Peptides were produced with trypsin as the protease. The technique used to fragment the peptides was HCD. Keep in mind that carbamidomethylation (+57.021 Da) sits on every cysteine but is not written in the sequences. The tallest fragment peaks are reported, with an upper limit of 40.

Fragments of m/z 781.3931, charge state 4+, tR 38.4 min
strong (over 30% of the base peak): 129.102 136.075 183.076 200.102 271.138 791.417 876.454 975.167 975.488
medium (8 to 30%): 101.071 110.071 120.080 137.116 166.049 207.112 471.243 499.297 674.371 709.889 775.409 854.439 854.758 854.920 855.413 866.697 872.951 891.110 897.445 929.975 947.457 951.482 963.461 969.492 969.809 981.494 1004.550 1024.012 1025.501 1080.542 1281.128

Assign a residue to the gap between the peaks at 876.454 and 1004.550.
For a gap of 128.096, the match is lysine (K), with residue mass 128.095.

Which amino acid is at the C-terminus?
The residue is arginine (R).

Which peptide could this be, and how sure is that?
AQAYQTGKDISTNYYASQKKTFEINPR
How sure: 0.99
Other possibilities: -

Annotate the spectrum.
immonium Q: 101.071
immonium F: 120.080
immonium Y: 136.075
b2-NH3: 183.076
b2: 200.102
b3: 271.138
y4: 499.297
y11++: 674.371
y12++: 709.889
y6: 775.409
y13++: 791.417
y22+++: 854.439
y14++: 872.951
y7: 876.454
y15++: 929.975
y24+++: 951.482
b9: 963.461
y8: 1004.550
y17++: 1024.012
y18++: 1080.542

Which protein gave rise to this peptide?
Endoplasmin (HSP90B1, P14625), residues 664 to 690.

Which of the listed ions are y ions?
y4, y6, y7, y8, y11, y12, y13, y14, y15, y17, y18, y22 and y24.

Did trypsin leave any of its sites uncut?
3, located after K8, K19 and K20.